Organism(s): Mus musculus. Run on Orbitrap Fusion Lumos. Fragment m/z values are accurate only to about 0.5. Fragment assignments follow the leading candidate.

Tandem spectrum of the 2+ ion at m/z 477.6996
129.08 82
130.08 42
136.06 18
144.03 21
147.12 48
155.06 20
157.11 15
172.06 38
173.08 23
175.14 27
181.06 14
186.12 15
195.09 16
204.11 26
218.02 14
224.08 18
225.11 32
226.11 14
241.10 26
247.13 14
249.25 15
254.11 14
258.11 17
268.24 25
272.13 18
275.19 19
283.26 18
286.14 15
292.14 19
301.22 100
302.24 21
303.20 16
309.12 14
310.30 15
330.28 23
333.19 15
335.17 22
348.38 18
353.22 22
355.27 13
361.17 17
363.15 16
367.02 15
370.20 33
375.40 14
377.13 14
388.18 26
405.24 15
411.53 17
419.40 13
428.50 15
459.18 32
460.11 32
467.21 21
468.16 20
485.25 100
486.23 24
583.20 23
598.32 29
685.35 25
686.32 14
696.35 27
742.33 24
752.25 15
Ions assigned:
147.12,y1
204.11,y2
301.22,y3
468.16,y4
583.20,y5
292.14,y5++
696.35,y6
172.06,b2
129.08,y1-H2O
186.12,y2-H2O
370.20,y4-H3PO4
485.25,y5-H3PO4
598.32,y6-H3PO4
685.35,y7-H3PO4
742.33,y8-H3PO4
155.06,b2-NH3
241.10,b3-H2O
144.03,a2
486.23,y5-H3PO4 M+1
686.32,y7-H3PO4 M+1
Shortlist:
#1 NGSLDS(+79.97)PGK [confident]
Mods: phosphorylation on S6 | Molecular formula: C35H60N11O18P | Calculated monoisotopic mass: 953.3855 Da | Error: -0.9 ppm | Protein match: Nuclear migration protein nudC (Nudc, O35685) | Species: Mus musculus | Observed mass: 953.385 Da | Order not shown by the fragments: N1-G2